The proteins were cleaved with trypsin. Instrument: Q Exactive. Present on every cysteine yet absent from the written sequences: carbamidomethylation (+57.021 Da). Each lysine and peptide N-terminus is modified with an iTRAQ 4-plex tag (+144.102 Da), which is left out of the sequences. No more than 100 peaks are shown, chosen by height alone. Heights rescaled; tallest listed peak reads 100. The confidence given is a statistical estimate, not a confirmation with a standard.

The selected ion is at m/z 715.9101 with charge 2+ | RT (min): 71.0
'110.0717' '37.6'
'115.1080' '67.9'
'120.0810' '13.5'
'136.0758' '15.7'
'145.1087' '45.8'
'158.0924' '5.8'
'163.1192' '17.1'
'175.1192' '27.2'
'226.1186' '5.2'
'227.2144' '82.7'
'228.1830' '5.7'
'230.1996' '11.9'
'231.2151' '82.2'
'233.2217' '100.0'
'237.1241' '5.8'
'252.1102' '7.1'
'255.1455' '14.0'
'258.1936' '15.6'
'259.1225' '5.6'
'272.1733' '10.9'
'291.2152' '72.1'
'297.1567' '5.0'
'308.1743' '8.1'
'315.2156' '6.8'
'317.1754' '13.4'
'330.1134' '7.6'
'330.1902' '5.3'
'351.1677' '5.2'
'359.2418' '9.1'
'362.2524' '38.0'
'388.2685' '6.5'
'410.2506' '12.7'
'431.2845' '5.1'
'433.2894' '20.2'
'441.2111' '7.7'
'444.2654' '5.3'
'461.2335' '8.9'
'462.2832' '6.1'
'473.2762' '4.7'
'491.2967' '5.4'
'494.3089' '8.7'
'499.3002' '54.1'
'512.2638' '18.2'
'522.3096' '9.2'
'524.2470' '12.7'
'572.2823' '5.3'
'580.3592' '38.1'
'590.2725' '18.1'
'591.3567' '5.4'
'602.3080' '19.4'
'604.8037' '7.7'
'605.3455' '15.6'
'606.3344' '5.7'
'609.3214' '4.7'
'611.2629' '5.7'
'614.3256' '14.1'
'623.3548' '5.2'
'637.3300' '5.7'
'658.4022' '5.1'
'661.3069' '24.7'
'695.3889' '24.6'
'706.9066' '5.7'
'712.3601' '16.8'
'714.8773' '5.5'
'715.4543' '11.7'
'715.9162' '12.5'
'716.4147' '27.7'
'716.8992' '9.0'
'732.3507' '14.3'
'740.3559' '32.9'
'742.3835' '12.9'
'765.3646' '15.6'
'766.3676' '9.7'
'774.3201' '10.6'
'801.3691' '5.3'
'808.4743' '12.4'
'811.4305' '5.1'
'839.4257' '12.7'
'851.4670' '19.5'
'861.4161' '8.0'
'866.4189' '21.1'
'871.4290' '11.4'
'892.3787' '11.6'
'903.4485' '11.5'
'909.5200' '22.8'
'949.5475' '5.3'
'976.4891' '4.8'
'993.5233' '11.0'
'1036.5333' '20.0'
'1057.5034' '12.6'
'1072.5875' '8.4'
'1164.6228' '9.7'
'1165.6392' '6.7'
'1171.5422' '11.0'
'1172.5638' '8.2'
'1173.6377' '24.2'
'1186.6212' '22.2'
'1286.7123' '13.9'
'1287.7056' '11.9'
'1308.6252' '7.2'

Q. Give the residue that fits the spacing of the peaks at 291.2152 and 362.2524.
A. A residue mass of 71.0371, that of alanine (A), matches the observed gap of 71.0372.

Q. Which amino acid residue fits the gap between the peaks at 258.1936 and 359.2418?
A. The separation is 101.0482, consistent with threonine (T) at residue mass 101.0477.

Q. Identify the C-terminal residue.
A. The residue is lysine (K).

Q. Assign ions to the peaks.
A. 115.1080 -> reporter ion, 120.0810 -> imm F, 136.0758 -> imm Y, 145.1087 -> intact tag, 230.1996 -> a1, 258.1936 -> b1, 291.2152 -> y1, 359.2418 -> b2, 362.2524 -> y2, 433.2894 -> y3, 494.3089 -> a3, 522.3096 -> b3, 580.3592 -> y4, 605.3455 -> b4-H2O, 623.3548 -> b4, 695.3889 -> y5, 706.9066 -> prec-H2O²⁺, 715.9162 -> prec²⁺, 808.4743 -> y6, 851.4670 -> b6, 909.5200 -> y7, 1072.5875 -> y8, 1173.6377 -> y9

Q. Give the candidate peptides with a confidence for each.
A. LTYTIDFAAK 99%

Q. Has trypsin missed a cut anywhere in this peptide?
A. No, none.